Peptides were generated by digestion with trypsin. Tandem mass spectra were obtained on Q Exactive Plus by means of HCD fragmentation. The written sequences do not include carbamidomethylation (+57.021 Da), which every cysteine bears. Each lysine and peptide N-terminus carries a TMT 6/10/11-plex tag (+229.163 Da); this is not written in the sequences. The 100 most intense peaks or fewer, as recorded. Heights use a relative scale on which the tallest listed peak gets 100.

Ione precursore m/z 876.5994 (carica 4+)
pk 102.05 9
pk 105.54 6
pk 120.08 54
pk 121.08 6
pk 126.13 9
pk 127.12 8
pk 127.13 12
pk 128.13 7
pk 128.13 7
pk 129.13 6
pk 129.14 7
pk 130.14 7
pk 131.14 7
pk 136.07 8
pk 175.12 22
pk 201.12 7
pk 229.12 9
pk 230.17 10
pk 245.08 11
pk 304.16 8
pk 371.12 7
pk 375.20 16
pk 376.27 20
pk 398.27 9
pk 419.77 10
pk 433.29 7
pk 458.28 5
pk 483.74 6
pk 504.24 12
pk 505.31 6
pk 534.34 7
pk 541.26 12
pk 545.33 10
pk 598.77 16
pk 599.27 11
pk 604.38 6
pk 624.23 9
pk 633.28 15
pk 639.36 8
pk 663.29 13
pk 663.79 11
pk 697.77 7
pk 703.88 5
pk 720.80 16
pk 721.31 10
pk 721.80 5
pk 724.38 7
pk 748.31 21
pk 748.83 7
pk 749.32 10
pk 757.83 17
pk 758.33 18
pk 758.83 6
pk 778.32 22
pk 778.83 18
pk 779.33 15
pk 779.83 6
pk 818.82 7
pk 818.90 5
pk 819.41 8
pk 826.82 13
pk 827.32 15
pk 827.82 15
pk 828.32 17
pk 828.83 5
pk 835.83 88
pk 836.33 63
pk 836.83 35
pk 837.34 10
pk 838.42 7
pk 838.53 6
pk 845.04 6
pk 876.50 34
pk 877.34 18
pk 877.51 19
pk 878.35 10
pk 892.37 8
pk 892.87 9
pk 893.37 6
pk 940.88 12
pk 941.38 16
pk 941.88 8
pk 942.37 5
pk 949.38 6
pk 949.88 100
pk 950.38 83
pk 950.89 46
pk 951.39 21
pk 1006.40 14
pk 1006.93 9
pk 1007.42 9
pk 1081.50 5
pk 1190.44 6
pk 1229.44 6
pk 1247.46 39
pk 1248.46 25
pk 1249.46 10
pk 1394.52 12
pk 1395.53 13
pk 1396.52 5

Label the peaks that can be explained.
102.05 -> imm(E), 120.08 -> imm(F), 121.08 -> imm(F) iso1, 126.13 -> tag reporter, 127.12 -> tag reporter, 127.13 -> tag reporter, 128.13 -> tag reporter, 128.13 -> tag reporter, 129.13 -> tag reporter, 129.14 -> tag reporter, 130.14 -> tag reporter, 131.14 -> tag reporter, 175.12 -> y1, 201.12 -> internal-DI-28, 229.12 -> internal-DI, 230.17 -> cleaved tag, 245.08 -> internal-DE, 304.16 -> y2, 375.20 -> y3, 458.28 -> b2, 483.74 -> b7^2, 504.24 -> y4, 541.26 -> b8^2, 598.77 -> b9^2, 599.27 -> b9^2 iso1, 624.23 -> y11-98^2, 633.28 -> y5, 663.29 -> b10^2, 663.79 -> b10^2 iso1, 697.77 -> y12-98^2, 720.80 -> b11^2, 721.31 -> b11^2 iso1, 721.80 -> b11^2 iso2, 724.38 -> b4, 748.31 -> y6, 778.32 -> b12^2, 826.82 -> b13-18^2, 827.32 -> b13-17^2, 827.82 -> b13-17^2 iso1, 828.32 -> b13-17^2 iso2, 828.83 -> b13-17^2 iso3, 835.83 -> b13^2, 836.33 -> b13^2 iso1, 836.83 -> b13^2 iso2, 837.34 -> b13^2 iso3, 838.42 -> b5, 892.37 -> b14^2, 892.87 -> b14^2 iso1, 893.37 -> b14^2 iso2, 940.88 -> b15-18^2, 941.38 -> b15-17^2, 941.88 -> b15-17^2 iso1, 942.37 -> b15-17^2 iso2, 949.88 -> b15^2, 950.38 -> b15^2 iso1, 950.89 -> b15^2 iso2, 951.39 -> b15^2 iso3, 1006.40 -> y8, 1081.50 -> b8, 1190.44 -> y10-98, 1247.46 -> y11-98, 1248.46 -> y11-98 iso1, 1249.46 -> y11-98 iso2, 1394.52 -> y12-98, 1395.53 -> y12-98 iso1, 1396.52 -> y12-98 iso2

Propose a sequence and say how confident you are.
VEEHNGADDEDDDIDLFGS[Phospho]DEEDEEAER (very high, 99%)

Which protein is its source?
Eukaryotic translation elongation factor 1 delta a (Guanine nucleotide exchange protein) isoform X1 (eef1da, A0A8M6Z1P2), residues 328 to 355.